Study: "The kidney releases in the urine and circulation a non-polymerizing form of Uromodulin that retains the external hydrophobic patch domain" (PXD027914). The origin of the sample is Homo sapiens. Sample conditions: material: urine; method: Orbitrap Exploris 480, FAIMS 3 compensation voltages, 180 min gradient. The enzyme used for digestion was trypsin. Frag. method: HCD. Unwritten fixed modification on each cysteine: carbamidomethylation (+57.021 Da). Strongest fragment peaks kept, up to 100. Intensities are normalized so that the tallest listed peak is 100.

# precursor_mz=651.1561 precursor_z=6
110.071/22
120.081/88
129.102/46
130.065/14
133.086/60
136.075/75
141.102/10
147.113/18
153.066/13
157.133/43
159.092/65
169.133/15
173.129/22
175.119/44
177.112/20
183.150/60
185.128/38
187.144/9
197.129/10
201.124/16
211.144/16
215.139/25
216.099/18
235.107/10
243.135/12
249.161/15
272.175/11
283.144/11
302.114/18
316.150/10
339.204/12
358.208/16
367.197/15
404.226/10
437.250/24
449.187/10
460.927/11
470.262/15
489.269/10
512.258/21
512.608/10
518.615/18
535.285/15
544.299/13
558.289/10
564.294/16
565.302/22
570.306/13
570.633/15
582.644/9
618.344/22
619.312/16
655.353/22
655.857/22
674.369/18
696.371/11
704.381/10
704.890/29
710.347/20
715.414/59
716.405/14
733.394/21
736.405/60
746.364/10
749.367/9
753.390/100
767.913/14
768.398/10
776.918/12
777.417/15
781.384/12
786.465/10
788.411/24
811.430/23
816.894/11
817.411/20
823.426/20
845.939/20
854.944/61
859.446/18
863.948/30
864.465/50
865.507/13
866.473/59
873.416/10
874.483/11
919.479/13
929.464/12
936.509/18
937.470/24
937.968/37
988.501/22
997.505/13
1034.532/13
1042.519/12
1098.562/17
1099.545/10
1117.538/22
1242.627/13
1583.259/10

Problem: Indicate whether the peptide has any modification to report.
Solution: Yes, namely oxidation on M17.

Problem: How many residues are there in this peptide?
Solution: A total of 34 residues.

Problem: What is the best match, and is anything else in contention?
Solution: REHSLIKPYQGVGSSSM[+15.9949]PLWDFQGSTMLTSQYVR
Match confidence: secure

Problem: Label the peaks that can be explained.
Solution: {"imm. H": 110.071, "imm. F": 120.081, "imm. Y": 136.075, "imm. W": 159.092, "internal-SL-CO": 173.129, "y1": 175.119, "internal-PL-CO": 183.150, "internal-LT-CO": 187.144, "internal-LT-H2O": 197.129, "internal-SL": 201.124, "internal-PL": 211.144, "internal-LT": 215.139, "internal-SQ": 216.099, "internal-WD": 302.114, "y3": 437.250, "b12+++": 470.262, "b13+++": 489.269, "y4": 565.302, "b11++": 655.353, "b11++ 13C": 655.857, "b12-NH3++": 696.371, "b12++": 704.890, "b13++": 733.394, "b6": 736.405, "y6": 753.390, "b14-H2O++": 767.913, "b14-NH3++": 768.398, "b14++": 776.918, "b14++ 13C": 777.417, "b15-H2O++": 811.430, "y14++": 816.894, "b16-H2O++": 854.944, "b16++": 863.948, "y7": 866.473, "b17++": 937.470, "b17++ 13C": 937.968, "y8": 997.505, "b19++": 1042.519, "y9": 1098.562, "y11": 1242.627}

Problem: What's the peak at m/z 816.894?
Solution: The peak at m/z 816.894 comes from y14++, that is, the last 14 residues (DFQGSTMLTSQYVR), charge 2+.

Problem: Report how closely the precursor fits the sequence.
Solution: The calculated value is m/z 651.1561, and the resulting error is +0.1 ppm.

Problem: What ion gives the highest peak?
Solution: The annotation at m/z 753.390 is y6, which stands for the last 6 residues (TSQYVR), charge 1+.

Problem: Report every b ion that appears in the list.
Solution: b6, b11, b12, b13, b14, b16, b17 and b19.